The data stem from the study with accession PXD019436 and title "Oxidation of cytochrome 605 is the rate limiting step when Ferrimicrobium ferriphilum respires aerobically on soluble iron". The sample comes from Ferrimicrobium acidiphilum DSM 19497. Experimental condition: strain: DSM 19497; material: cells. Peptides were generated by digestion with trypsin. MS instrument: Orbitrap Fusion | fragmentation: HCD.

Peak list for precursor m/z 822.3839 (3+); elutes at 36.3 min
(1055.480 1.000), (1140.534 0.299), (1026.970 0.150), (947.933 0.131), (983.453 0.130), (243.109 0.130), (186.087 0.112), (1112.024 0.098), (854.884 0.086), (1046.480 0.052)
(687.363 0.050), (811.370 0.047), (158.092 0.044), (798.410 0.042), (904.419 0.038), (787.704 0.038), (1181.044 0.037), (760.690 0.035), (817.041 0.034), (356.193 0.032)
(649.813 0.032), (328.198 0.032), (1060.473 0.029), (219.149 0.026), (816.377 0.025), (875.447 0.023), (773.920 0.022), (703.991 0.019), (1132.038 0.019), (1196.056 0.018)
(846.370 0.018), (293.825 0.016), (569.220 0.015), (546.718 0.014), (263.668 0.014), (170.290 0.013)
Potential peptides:
  NAGIGSASVSCFSGDRCM[Oxidation]AILFSR (probable)
PTMs: oxidation on M18; Molecular formula: C102H165N31O34S3; Error: +0.1 ppm; Matched intensity: 84%; Bonds covered: 9 of 23; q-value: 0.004; Protein match: Outer membrane protein assembly factor BamB (FEAC_29150, A0A0D8FPZ5); Residues: 106-129; Neutral mass: 2464.130 Da; Residues the ladder does not order: N1-A2, C11-R24
Fragment annotation: [(1055.48, "y20^2+"), (1140.53, "y22^2+"), (1026.97, "y19^2+"), (947.93, "y17^2+"), (983.45, "y18^2+"), (243.11, "b3"), (186.09, "b2"), (1112.02, "y21^2+"), (854.88, "y15^2+"), (1046.48, "y20-18^2+"), (811.37, "y14^2+"), (158.09, "a2"), (904.42, "y16^2+"), (760.69, "y22^3+"), (356.19, "b4"), (328.20, "a4"), (816.38, "precursor-18^3+"), (846.37, "y15-17^2+")]